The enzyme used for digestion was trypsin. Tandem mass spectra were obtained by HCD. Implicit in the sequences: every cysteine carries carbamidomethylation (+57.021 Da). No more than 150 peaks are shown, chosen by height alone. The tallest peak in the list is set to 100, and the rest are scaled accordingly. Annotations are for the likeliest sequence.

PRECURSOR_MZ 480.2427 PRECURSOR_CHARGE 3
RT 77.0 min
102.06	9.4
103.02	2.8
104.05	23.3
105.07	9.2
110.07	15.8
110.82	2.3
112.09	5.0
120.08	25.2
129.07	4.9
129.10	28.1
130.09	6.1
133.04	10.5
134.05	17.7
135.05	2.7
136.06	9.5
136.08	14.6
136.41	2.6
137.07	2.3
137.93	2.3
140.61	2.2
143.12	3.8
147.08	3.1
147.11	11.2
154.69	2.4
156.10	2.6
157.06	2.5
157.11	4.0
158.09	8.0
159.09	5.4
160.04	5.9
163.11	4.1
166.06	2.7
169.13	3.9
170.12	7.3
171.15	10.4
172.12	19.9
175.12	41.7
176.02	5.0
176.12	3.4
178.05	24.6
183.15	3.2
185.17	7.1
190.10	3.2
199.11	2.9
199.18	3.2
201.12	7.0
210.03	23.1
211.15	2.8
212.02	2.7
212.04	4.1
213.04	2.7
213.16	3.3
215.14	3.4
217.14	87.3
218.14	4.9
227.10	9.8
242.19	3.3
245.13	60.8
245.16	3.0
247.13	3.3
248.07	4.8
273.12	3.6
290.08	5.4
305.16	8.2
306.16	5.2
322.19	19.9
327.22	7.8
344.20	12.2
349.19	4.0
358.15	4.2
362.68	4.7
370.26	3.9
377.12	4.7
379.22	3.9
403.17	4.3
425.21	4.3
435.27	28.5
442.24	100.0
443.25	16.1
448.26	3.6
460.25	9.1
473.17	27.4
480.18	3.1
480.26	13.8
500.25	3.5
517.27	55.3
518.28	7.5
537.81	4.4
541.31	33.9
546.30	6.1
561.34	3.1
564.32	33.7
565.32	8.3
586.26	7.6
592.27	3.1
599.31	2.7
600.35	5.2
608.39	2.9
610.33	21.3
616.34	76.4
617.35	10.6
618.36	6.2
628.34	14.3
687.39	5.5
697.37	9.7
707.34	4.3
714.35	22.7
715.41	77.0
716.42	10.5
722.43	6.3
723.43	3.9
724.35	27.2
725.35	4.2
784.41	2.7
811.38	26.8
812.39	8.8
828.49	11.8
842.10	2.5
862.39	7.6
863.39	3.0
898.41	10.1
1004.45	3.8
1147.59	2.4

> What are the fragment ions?
175.12 [y1], 322.19 [y2], 435.27 [y3], 564.32 [y4], 724.35 [y5], 362.68 [y5++], 811.38 [y6], 898.41 [y7], 327.22 [b3], 442.24 [b4], 541.31 [b5], 628.34 [b6], 1004.45 [b9], 157.11 [y1-H2O], 158.09 [y1-NH3], 305.16 [y2-NH3], 546.30 [y4-H2O], 425.21 [b4-NH3], 610.33 [b6-H2O], 697.37 [b7-H2O], 349.19 [b7-H2O++], 600.35 [a6], 377.12 [int SCE], 403.17 [int CEI], 102.06 [E immonium], 112.09 [R-NH3 immonium], 120.08 [F immonium], 133.04 [C(cam) immonium], 176.12 [y1 isotope], 443.25 [b4 isotope], 565.32 [y4 isotope], 725.35 [y5 isotope], 812.39 [y6 isotope]

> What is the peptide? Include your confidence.
1. RGLDVSSCEIFR [0.99]